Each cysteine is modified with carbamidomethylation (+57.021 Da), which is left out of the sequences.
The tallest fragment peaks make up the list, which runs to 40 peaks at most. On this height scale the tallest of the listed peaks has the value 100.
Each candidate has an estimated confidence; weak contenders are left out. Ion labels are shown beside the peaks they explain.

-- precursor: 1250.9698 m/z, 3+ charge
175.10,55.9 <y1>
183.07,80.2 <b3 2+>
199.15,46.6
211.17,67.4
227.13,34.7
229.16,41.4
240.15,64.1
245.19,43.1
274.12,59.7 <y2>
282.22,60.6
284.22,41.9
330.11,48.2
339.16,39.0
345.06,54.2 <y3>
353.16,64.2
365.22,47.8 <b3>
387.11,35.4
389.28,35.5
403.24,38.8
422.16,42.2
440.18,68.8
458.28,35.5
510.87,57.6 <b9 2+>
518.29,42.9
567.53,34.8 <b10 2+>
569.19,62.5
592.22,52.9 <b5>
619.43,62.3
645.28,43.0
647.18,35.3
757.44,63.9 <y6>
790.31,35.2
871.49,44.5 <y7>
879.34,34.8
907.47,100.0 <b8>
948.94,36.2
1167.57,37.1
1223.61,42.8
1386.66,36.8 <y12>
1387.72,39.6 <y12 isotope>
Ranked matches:
- VHQLNPFALLASEGVPLAFGSDTPVTSMNPWEAVR (strong, 90%)
Theoretical neutral mass: 3749.8876 Da
Precursor mass error: +0.0 ppm
Share of listed intensity explained: 37%
Bond coverage: 11 of 34
Source protein: Amidohydrolase 3 (MSMEI_3771, I7GCB4)
Residues: 394-428
Species: Mycolicibacterium smegmatis
Residues the ladder does not order: V1-Q3, L4-N5, P6-A8, A11-T23, P24-M28, P30-E32

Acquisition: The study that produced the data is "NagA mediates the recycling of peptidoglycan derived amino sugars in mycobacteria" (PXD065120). Material from Mycolicibacterium smegmatis was analysed. Digestion was done with trypsin. Instrument for these spectra: Orbitrap Fusion. Fragment m/z values are accurate only to about 0.5.